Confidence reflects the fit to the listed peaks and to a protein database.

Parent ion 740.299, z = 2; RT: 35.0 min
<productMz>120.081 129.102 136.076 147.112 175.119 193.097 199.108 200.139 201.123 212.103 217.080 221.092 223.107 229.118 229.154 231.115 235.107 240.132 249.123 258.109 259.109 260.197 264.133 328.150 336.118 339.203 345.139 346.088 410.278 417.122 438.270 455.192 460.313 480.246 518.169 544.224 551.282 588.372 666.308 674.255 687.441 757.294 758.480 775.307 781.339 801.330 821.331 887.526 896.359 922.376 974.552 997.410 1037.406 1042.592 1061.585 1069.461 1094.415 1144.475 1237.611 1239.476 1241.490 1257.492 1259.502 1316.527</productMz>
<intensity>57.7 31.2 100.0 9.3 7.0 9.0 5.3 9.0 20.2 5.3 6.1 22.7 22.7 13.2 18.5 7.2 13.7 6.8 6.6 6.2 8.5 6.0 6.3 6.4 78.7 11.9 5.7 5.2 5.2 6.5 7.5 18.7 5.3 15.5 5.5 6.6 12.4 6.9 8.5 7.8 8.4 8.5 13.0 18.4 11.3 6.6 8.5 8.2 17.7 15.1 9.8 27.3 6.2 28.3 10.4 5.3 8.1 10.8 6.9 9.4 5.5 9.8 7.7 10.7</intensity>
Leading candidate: YGDFTDDDAKEFG (firm)
Modifications: none; Chemical formula: C65H86N14O26; Monoisotopic mass: 1478.5838 Da; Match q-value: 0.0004; Source protein: Staphylococcal nuclease domain-containing protein 1 (AWC38_SpisGene4978, A0A2B4SLK2); Taxon: Stylophora pistillata; Precursor neutral mass: 1478.583 Da; Termini: one end was not made by the enzyme; Order taken from the database: K10-E11, F12-G13
Peak annotations: 120.081 is immonium F, 136.076 is immonium Y, 193.097 is a(2), 200.139 is internal AK, 217.080 is internal TD, 221.092 is b(2), 223.107 is y(2), 249.123 is internal FT, 336.118 is b(3), 346.088 is internal DDD, 417.122 is internal DDDA, 480.246 is y(4), 551.282 is y(5), 666.308 is y(6), 781.339 is y(7), 896.359 is y(8), 997.410 is y(9), 1144.475 is y(10), 1239.476 is b(11)-18, 1241.490 is y(11)-18, 1257.492 is b(11), 1259.502 is y(11), 1316.527 is y(12)

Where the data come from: The digest was prepared with trypsin. Method used for fragmentation: HCD.